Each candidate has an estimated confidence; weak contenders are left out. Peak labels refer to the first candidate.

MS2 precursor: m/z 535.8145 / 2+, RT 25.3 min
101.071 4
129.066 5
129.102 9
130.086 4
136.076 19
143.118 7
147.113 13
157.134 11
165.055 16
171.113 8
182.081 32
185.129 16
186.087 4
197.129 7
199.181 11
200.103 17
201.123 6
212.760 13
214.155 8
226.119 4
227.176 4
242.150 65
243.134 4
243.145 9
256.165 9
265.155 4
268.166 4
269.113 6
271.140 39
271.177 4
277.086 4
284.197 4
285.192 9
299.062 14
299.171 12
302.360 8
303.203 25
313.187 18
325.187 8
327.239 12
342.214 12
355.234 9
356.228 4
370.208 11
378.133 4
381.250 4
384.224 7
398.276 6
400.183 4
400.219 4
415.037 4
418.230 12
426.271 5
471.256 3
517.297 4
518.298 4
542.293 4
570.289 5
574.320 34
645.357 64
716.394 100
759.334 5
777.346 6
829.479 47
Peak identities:
ion	m/z
y1	147.11
y3	303.20
y4	418.23
y5	517.30
y6	574.32
y7	645.36
y8	716.39
y9	829.48
b2	129.07
b3	242.15
b4	355.23
b5	426.27
y1-18	129.10
y1-17	130.09
y3-18	285.19
y4-18	400.22
a2	101.07
a3	214.16
a4	327.24
a5	398.28
internal GI-28	143.12
internal IA-28	157.13
internal GI	171.11
internal IA	185.13
internal II-28	199.18
internal AAG	200.10
internal II	227.18
internal IAA	256.17
internal GII	284.20
internal AAGV	299.17
internal IAAG	313.19
Likeliest peptide: AGIIAAGVDGVK (99%)
Mods: none
Elemental formula: C47H83N13O15
Monoisotopic mass: 1069.6132 Da
Precursor error: +1.2 ppm
Explained intensity: 66%
Cleavages seen: 9 of 11
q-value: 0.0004
Precursor neutral mass: 1069.614 Da

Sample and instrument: The origin of the sample is Legionella pneumophila. Digestion enzyme: trypsin. Instrument: Q Exactive, HCD.